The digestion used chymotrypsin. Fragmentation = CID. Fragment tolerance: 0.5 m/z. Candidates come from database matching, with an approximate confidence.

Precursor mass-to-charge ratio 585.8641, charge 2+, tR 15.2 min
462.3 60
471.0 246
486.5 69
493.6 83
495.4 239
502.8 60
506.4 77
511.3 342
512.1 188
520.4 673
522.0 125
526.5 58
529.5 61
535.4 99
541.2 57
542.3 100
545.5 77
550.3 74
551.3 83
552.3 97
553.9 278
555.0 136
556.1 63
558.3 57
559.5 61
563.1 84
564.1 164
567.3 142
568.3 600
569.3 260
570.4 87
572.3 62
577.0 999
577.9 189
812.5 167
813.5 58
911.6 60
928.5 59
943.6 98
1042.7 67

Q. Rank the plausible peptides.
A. KVAKEQGAKVL [very high]

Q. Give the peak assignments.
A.
ion	m/z
y9	943.6
y10 +V	1042.7
y10^2+	522.0
b8	812.5
b9^2+ +K	471.0
b10^2+ +V	520.4
parent-18^2+	577.0
b8 iso1	813.5

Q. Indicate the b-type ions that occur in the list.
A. b8, b9 and b10.

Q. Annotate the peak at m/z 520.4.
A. The ion at m/z 520.4 is b10^2+, corresponding to the first 10 residues (KVAKEQGAKV), charge 2+.

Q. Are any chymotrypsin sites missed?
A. None present.